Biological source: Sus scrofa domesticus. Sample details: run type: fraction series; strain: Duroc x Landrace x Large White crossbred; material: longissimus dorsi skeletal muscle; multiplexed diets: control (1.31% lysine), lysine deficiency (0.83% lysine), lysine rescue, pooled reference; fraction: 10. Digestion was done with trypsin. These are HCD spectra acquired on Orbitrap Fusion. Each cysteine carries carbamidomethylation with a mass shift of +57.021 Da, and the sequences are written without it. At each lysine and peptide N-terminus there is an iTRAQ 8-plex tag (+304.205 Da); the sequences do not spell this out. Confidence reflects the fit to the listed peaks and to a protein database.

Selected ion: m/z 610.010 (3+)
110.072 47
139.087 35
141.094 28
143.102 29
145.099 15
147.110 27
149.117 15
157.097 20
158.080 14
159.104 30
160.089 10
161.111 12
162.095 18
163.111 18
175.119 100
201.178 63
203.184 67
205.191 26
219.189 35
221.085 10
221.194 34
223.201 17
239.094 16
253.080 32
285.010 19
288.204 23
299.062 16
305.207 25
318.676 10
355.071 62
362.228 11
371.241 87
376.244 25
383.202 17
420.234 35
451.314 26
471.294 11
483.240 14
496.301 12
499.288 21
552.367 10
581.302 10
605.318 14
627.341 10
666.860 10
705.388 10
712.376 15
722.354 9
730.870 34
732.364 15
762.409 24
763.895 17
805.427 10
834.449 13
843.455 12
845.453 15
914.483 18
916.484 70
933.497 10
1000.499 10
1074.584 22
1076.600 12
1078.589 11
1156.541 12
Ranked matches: {"DTYKSEIAHR": 0.90}
Mods: only the fixed ones
Matched intensity: 11%
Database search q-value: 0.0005
Order taken from the database: D1-K4, S5-E6, I7-H9
Marked peaks: 175.119 [y1], 496.301 [y4], 712.376 [y6], 110.072 [imm. H]